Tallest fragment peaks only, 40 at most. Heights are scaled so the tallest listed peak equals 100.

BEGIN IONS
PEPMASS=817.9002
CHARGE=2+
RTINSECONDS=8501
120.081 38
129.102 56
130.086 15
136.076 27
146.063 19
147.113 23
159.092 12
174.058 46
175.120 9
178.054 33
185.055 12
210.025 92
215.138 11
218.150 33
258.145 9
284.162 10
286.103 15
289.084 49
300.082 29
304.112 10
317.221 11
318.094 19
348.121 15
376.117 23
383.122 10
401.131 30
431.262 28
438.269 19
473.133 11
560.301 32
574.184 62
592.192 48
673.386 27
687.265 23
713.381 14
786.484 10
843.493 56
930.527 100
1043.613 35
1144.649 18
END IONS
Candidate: (ac)-MDSDTLSGLLENVAK
Conf.: 99%
Not ruled out: nothing close
Precursor mass error: -0.6 ppm
Matched intensity: 73%
Matched peaks:
930.53  y9
574.18  b5-H2O
129.10  y1-H2O
843.49  y8
289.08  b2
592.19  b5
174.06  b1
1043.61  y10
218.15  y2
560.30  y5
300.08  DSD-H2O internal
431.26  y4
673.39  y6
687.27  b6-H2O
376.12  b3
147.11  y1
146.06  a1
318.09  DSD internal
1144.65  y11
130.09  y1-NH3
286.10  SDT-H2O internal
348.12  a3
317.22  y3
215.14  TL internal
473.13  b4-H2O
304.11  SDT internal
786.48  y7
258.15  LSG internal

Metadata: Derived from Arabidopsis thaliana. Protein cleavage by trypsin. What were the spectra measured on? Q Exactive.